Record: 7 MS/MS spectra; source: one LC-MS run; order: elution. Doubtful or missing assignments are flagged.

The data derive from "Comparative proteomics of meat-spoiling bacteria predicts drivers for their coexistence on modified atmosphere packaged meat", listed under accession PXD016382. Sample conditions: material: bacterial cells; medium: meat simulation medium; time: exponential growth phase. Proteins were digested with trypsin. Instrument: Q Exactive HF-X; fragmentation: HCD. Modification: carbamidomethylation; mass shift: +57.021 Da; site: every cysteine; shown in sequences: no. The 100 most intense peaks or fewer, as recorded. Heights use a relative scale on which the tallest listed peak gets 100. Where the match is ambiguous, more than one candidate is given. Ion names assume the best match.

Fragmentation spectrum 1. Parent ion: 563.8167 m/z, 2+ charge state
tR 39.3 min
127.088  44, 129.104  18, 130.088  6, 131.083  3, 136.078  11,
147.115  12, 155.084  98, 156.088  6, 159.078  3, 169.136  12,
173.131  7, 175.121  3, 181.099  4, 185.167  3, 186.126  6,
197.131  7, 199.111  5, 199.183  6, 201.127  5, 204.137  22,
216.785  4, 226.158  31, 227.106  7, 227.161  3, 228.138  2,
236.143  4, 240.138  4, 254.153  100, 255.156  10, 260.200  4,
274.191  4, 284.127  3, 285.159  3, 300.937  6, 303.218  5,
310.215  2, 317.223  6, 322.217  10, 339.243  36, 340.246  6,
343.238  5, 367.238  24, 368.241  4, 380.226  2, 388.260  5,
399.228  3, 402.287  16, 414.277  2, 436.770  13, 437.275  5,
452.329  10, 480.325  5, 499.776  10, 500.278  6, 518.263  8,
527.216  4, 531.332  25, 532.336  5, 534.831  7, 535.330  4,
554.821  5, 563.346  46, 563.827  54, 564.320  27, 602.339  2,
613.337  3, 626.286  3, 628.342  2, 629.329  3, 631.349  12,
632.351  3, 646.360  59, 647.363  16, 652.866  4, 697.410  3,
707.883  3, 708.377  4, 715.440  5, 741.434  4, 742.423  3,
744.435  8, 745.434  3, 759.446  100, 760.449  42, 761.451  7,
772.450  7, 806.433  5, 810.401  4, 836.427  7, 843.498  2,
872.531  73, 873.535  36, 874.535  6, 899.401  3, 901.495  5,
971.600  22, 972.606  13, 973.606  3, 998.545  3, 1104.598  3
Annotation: 147.12 -> y1 +K, 204.14 -> y2 +G, 317.22 -> y3 +I, 388.26 -> y4 +A, 715.44 -> y7 +DVI, 527.22 -> b5, 626.29 -> b6 +V, 810.40 -> b8 +IA, 129.10 -> y1-H2O, 130.09 -> y1-NH3, 186.13 -> y2-H2O
Hits:
#1 EN[-17.0265]GKDVIAIGK | 40%
Observed mass: 1125.619 Da

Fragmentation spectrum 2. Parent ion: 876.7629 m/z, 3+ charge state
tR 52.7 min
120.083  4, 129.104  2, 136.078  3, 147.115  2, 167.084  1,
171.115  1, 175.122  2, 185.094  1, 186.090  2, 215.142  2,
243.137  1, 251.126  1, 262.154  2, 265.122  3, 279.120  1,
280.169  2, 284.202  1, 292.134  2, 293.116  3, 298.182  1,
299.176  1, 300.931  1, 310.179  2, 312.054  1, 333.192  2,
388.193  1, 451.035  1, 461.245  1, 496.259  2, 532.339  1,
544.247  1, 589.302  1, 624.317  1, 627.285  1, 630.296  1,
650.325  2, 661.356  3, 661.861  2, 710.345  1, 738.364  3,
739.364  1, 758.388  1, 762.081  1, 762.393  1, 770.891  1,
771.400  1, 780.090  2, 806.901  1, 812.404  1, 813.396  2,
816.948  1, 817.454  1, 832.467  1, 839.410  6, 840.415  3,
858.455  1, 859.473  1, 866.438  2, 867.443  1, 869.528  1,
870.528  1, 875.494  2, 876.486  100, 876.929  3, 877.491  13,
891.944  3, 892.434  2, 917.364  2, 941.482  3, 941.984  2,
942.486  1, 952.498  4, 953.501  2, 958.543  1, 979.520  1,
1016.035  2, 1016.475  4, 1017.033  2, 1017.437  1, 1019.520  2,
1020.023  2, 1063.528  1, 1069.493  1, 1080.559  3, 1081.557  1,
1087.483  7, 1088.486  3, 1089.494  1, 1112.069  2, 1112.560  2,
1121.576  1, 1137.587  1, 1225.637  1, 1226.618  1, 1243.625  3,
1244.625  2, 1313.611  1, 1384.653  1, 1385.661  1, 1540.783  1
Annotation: 175.12 -> y1 +R, 262.15 -> y2 +S, 333.19 -> y3 +A, 496.26 -> y4 +Y, 624.32 -> y5 +Q, 738.36 -> y6 +N, 839.41 -> y7 +T, 952.50 -> y8 +L, 1080.56 -> y9 +Q, 1243.63 -> y10 +Y, 1540.78 -> y13 +PSI, 917.36 -> b8, 1087.48 -> b10 +VA, 544.25 -> b10(2+), 1384.65 -> b13 +PSI, 1063.53 -> y9-NH3, 762.39 -> y13-NH3(2+), 627.29 -> b12-H2O(2+), 280.17 -> int(PSI-H2O), 298.18 -> int(PSI), 461.25 -> int(PSIY), 589.30 -> int(PSIYQ), 120.08 -> Imm-F, 136.08 -> Imm-Y, 739.36 -> y6 iso1, 840.42 -> y7 iso1, 953.50 -> y8 iso1, 1081.56 -> y9 iso1, 1088.49 -> b10 iso1, 1089.49 -> b10 iso2, 1244.63 -> y10 iso1, 1385.66 -> b13 iso1
Hits:
#1 FTDHTADEVAPSIYQLTNQYASR via the M+1 peak | 99%
Mods: none; Calculated mass: 2626.2300 Da; Backbone bonds with an ion: 12 of 22; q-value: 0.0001; Protein match: Uncharacterized protein (RAK27_02675, A0AAW9JQF5); Observed mass: 2627.267 Da (M+1 peak)

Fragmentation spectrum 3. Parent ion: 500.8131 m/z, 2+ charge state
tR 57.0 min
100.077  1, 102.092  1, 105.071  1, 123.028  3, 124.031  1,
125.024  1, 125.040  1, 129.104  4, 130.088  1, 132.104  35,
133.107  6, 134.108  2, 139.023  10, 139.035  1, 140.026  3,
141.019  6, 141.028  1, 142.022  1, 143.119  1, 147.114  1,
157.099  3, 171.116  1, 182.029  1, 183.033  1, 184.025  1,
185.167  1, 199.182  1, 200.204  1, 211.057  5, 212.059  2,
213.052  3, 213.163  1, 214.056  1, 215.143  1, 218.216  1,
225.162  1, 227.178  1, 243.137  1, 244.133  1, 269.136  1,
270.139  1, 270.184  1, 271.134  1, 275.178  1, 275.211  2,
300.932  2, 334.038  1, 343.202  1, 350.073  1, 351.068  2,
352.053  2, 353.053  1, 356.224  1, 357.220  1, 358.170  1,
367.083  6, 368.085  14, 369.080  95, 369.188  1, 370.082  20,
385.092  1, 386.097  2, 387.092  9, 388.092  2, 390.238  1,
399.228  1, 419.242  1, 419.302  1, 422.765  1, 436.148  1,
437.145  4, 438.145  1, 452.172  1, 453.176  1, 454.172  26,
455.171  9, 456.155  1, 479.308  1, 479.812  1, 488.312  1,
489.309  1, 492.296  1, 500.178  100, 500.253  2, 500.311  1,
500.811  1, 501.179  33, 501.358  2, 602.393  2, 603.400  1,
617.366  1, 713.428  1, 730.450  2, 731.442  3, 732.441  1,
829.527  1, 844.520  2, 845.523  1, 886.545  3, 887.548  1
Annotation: 147.11 -> y1 +K, 275.21 -> y2 +K, 390.24 -> y3 +D, 489.31 -> y4 +V, 602.39 -> y5 +I, 731.44 -> y6 +E, 844.52 -> y7 +L, 422.77 -> y7(2+), 157.10 -> b1 +[+43.0058]-L, 270.18 -> b2 +L, 399.23 -> b3 +E, 130.09 -> y1-NH3, 713.43 -> y6-H2O, 357.22 -> y6-H2O(2+), 419.24 -> b7-NH3(2+), 129.10 -> a1, 492.30 -> precursor-NH3(2+), 500.81 -> precursor(2+), 603.40 -> y5 iso1, 732.44 -> y6 iso1, 845.52 -> y7 iso1
Hits:
#1 [+43.0058]-LLEIVDKK | 40%
Observed mass: 999.612 Da

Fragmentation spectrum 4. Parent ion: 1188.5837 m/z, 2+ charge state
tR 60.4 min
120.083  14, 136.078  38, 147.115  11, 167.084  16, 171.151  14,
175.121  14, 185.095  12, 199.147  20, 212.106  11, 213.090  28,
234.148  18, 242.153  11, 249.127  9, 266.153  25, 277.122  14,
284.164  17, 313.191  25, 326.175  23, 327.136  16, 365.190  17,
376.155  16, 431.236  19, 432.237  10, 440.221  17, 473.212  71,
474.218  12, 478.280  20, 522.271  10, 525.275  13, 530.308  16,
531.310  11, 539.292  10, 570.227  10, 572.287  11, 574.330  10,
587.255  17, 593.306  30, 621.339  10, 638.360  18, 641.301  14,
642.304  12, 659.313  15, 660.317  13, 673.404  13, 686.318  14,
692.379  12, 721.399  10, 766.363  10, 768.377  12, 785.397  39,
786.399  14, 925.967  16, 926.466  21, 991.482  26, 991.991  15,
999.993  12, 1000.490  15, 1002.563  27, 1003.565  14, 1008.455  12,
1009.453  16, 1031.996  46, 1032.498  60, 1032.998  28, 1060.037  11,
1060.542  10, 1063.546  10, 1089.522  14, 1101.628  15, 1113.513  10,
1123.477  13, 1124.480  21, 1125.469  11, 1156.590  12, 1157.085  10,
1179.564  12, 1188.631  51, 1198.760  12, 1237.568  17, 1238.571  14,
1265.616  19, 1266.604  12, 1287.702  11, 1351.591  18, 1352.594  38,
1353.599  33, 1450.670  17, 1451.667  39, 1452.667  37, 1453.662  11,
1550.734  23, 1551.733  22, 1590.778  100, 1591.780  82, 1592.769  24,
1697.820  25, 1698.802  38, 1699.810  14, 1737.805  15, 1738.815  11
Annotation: 147.12 -> y1 +K, 234.15 -> y2 +S, 365.19 -> y3 +M, 478.28 -> y4 +L, 593.31 -> y5 +D, 692.38 -> y6 +V, 1063.55 -> y9 +EEL, 1265.62 -> y11 +SD, 1590.78 -> y14 +PDL, 1737.81 -> y15 +M[+15.9949], 1032.00 -> y18(2+) +PDL, 199.15 -> b2 +VV, 313.19 -> b3 +N, 525.28 -> b5 +PD, 638.36 -> b6 +L, 785.40 -> b7 +M[+15.9949], 999.99 -> y18-CH4SO(2+), 621.34 -> b6-NH3, 721.40 -> b7-CH4SO, 768.38 -> b7-NH3, 171.15 -> a2, 1179.56 -> precursor-NH3(2+), 326.18 -> int(PDL), 327.14 -> int(NPD), 440.22 -> int(NPDL), 473.21 -> int(PDLM[+15.9949]), 474.22 -> int(PDLM[+15.9949]) iso1, 786.40 -> b7 iso1, 1000.49 -> y18-CH4SO(2+) iso1, 1032.50 -> y18(2+) iso1, 1033.00 -> y18(2+) iso2, 1591.78 -> y14 iso1, 1738.82 -> y15 iso1
Hits:
#1 VVNPDLM[+15.9949]PDLSDEELVDLMSK via the M+1 peak | 99%
Mods: oxidation on M7; Calculated mass: 2374.1284 Da; Backbone bonds with an ion: 13 of 20; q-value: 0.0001; Protein match: Pyruvate dehydrogenase E1 component subunit alpha (pdhA, A0AAW9K911); Observed mass: 2375.153 Da (M+1 peak)

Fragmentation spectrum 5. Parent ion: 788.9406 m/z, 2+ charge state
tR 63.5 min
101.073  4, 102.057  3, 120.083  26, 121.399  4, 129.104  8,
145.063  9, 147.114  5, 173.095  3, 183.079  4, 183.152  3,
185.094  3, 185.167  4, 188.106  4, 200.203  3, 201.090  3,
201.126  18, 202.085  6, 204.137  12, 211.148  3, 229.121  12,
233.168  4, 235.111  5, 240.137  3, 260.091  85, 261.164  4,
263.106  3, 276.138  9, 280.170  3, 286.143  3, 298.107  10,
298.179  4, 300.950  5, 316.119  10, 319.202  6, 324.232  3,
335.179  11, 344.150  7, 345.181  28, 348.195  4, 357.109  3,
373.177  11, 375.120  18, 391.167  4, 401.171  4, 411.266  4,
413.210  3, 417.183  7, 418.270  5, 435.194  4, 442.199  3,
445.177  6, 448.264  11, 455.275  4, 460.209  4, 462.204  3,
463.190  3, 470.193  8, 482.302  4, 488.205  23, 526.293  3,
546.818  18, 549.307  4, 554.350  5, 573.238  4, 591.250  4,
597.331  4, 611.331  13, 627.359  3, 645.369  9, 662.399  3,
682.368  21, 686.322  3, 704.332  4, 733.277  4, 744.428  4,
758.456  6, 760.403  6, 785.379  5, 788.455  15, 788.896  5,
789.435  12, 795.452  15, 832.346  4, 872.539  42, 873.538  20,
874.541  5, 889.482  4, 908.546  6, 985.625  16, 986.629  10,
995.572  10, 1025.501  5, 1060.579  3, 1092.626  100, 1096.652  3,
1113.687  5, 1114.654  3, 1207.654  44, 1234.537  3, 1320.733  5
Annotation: 147.11 -> y1 +K, 319.20 -> y3 +TA, 418.27 -> y4 +V, 549.31 -> y5 +M, 662.40 -> y6 +L, 872.54 -> y8 +PI, 985.63 -> y9 +L, 1113.69 -> y10 +Q, 201.09 -> b2 +EA, 316.12 -> b3 +D, 463.19 -> b4 +F, 591.25 -> b5 +Q, 704.33 -> b6 +L, 129.10 -> y1-H2O, 201.13 -> y2-NH3, 645.37 -> y6-NH3, 758.46 -> y7-NH3, 1096.65 -> y10-NH3, 183.08 -> b2-H2O, 298.11 -> b3-H2O, 445.18 -> b4-H2O, 573.24 -> b5-H2O, 686.32 -> b6-H2O, 102.06 -> a1, 173.10 -> a2, 435.19 -> a4, 324.23 -> int(LPI), 391.17 -> int(DFQ), 455.28 -> int(PILM), 462.20 -> int(ADFQ), 101.07 -> Imm-Q, 120.08 -> Imm-F, 873.54 -> y8 iso1, 874.54 -> y8 iso2, 986.63 -> y9 iso1
Hits:
#1 EADFQLPILMVTAK via the M+1 peak | 99%
Mods: none; Calculated mass: 1574.8378 Da; Backbone bonds with an ion: 10 of 13; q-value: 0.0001; Protein match: Heme response regulator HssR (RAK27_14855, A0AAW9K5T0); Observed mass: 1575.867 Da (M+1 peak)

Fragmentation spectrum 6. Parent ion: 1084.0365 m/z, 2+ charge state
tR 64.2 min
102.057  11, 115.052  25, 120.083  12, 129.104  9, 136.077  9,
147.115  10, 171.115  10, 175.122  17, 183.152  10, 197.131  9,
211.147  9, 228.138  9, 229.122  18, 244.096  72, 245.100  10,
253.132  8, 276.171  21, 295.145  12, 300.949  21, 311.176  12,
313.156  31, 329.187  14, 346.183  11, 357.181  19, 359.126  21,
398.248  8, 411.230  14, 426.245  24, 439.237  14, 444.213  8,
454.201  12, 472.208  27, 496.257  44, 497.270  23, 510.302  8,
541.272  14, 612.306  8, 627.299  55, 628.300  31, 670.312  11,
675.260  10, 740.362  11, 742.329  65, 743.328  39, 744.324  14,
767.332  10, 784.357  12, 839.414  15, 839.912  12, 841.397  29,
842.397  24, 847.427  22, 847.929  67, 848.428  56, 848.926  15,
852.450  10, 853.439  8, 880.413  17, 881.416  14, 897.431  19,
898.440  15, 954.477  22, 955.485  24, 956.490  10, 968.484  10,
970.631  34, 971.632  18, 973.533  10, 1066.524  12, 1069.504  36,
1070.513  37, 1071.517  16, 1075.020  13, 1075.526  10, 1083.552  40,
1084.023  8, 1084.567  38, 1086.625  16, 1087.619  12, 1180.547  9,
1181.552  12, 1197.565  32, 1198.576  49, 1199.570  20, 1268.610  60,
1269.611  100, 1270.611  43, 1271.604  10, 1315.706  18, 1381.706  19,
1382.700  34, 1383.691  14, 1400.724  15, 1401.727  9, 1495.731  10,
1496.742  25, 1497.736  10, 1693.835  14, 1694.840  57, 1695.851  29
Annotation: 175.12 -> y1 +R, 276.17 -> y2 +T, 439.24 -> y3 +Y, 496.26 -> y4 +G, 627.30 -> y5 +M, 742.33 -> y6 +D, 841.40 -> y7 +V, 954.48 -> y8 +L, 1069.50 -> y9 +D, 1197.57 -> y10 +Q, 1268.61 -> y11 +A, 1381.71 -> y12 +L, 1495.73 -> y13 +N, 1693.84 -> y15 +PT, 847.43 -> y15(2+), 115.05 -> b2 +GG, 244.10 -> b3 +E, 357.18 -> b4 +L, 472.21 -> b5 +D, 670.31 -> b7 +PT, 784.36 -> b8 +N, 897.43 -> b9 +L, 968.48 -> b10 +A, 1180.55 -> y10-NH3, 454.20 -> b5-H2O, 767.33 -> b8-NH3, 880.41 -> b9-NH3, 329.19 -> a4, 444.21 -> a5, 295.15 -> int(PTN-H2O), 313.16 -> int(PTN), 102.06 -> Imm-E, 136.08 -> Imm-Y, 245.10 -> b3 iso1, 628.30 -> y5 iso1, 743.33 -> y6 iso1, 842.40 -> y7 iso1, 847.93 -> y15(2+) iso1, 848.43 -> y15(2+) iso2, 848.93 -> y15(2+) iso3, 881.42 -> b9-NH3 iso1, 898.44 -> b9 iso1, 955.49 -> y8 iso1, 956.49 -> y8 iso2, 1070.51 -> y9 iso1, 1071.52 -> y9 iso2, 1181.55 -> y10-NH3 iso1, 1198.58 -> y10 iso1, 1199.57 -> y10 iso2, 1269.61 -> y11 iso1, 1270.61 -> y11 iso2, 1271.60 -> y11 iso3, 1382.70 -> y12 iso1, 1383.69 -> y12 iso2, 1496.74 -> y13 iso1, 1497.74 -> y13 iso2, 1694.84 -> y15 iso1, 1695.85 -> y15 iso2
Hits:
#1 GGELDPTNLAQDLVDMGYTR via the M+2 peak | 99%
Mods: none; Calculated mass: 2164.0106 Da; Backbone bonds with an ion: 17 of 19; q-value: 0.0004; Protein match: Transcription-repair-coupling factor (mfd, A0AAW9JMN0); Observed mass: 2166.058 Da (M+2 peak)

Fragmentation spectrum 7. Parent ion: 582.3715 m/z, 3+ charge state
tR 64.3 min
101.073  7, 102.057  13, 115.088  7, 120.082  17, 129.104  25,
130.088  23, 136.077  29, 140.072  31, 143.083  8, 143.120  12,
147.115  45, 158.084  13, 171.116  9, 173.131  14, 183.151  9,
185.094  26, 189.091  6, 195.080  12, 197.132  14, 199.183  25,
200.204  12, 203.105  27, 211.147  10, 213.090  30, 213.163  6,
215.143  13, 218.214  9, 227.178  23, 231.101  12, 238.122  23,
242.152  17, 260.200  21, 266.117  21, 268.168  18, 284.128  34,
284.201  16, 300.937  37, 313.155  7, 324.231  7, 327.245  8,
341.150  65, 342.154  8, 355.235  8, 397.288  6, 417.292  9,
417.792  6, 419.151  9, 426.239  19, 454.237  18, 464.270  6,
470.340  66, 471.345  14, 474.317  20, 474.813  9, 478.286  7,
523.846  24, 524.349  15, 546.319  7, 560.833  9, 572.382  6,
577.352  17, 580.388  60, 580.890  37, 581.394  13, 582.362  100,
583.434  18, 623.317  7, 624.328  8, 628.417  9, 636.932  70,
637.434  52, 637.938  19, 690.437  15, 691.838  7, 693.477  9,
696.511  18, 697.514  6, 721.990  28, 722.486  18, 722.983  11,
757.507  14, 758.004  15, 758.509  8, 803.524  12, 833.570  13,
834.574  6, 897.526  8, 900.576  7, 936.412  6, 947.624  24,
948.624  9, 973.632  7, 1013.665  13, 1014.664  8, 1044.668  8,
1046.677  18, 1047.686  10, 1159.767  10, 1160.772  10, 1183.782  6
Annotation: 147.12 -> y1 +K, 260.20 -> y2 +I, 470.34 -> y4 +PL, 696.51 -> y6 +LL, 833.57 -> y7 +H, 417.29 -> y7(2+), 947.62 -> y8 +N, 474.32 -> y8(2+), 1046.68 -> y9 +V, 523.85 -> y9(2+), 1159.77 -> y10 +L, 580.39 -> y10(2+), 636.93 -> y11(2+) +I, 693.48 -> y12(2+) +L, 721.99 -> y13(2+) +G, 757.51 -> y14(2+) +A, 231.10 -> b2 +ET, 129.10 -> y1-H2O, 130.09 -> y1-NH3, 628.42 -> y11-NH3(2+), 213.09 -> b2-H2O, 284.13 -> b3-H2O, 341.15 -> b4-H2O, 454.24 -> b5-H2O, 102.06 -> a1, 203.11 -> a2, 143.12 -> int(GL-CO), 171.12 -> int(GL), 183.15 -> int(LP-CO), 199.18 -> int(LI-CO), 211.15 -> int(LP), 213.16 -> int(LV), 227.18 -> int(LI), 242.15 -> int(AGL), 284.20 -> int(GLI), 324.23 -> int(LLP), 397.29 -> int(GLIL), 464.27 -> int(LVNH), 478.29 -> int(NHLL), 342.15 -> b4-H2O iso1, 417.79 -> y7(2+) iso1, 471.35 -> y4 iso1, 524.35 -> y9(2+) iso1, 580.89 -> y10(2+) iso1, 581.39 -> y10(2+) iso2, 637.43 -> y11(2+) iso1, 637.94 -> y11(2+) iso2, 697.51 -> y6 iso1, 722.49 -> y13(2+) iso1, 722.98 -> y13(2+) iso2, 758.00 -> y14(2+) iso1, 758.51 -> y14(2+) iso2, 834.57 -> y7 iso1, 948.62 -> y8 iso1, 1047.69 -> y9 iso1, 1160.77 -> y10 iso1
Hits:
#1 ETAGLILVNHLLPLIK via the M+1 peak | 99%
Mods: none; Calculated mass: 1743.0658 Da; Backbone bonds with an ion: 12 of 15; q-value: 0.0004; Protein match: o-succinylbenzoate synthase (menC, A0AAW9K318); Observed mass: 1744.093 Da (M+1 peak)